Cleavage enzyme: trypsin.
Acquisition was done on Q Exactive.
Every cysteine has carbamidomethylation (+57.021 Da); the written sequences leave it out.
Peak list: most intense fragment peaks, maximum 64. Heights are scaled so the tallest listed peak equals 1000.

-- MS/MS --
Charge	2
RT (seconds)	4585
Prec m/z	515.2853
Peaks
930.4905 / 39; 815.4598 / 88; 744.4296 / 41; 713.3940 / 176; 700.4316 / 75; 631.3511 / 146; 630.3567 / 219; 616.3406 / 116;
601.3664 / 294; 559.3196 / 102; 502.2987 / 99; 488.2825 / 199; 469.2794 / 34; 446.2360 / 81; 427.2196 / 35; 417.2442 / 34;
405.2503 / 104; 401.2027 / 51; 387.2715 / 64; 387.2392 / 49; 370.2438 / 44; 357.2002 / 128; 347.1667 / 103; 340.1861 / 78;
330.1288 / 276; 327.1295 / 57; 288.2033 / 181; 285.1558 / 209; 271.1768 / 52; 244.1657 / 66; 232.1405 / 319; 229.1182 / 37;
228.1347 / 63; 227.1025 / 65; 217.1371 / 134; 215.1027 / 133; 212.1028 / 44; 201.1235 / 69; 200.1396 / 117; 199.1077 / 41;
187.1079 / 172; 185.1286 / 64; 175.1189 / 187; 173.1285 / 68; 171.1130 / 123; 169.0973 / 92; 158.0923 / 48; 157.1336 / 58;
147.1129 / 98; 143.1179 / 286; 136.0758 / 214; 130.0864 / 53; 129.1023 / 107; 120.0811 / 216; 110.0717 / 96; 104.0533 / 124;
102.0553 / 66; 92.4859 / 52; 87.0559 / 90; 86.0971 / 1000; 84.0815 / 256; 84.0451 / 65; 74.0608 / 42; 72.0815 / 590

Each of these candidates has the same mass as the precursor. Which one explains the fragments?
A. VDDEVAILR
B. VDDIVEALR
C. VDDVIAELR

Choice C, VDDVIAELR. Count of matched b and y ions: 7 for A, 8 for B and 10 for C.

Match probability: 0.90
Fragment annotation: 72.0815 [imm V], 84.0451 [imm E-H2O], 86.0971 [imm L/I], 102.0553 [imm E], 158.0923 [y1-NH3], 175.1189 [y1], 187.1079 [a2], 215.1027 [b2], 271.1768 [y2-NH3], 288.2033 [y2], 330.1288 [b3], 417.2442 [y3], 488.2825 [y4], 601.3664 [y5], 700.4316 [y6], 815.4598 [y7], 930.4905 [y8]
Further peaks fit a co-eluting peptide: KYIPELSPNDVLR (3+, m/z 515.29): 387.2715 [y3], 405.2503 [b3], 502.2987 [b4], 616.3406 [y5], 713.3940 [y6], 744.4296 [b6]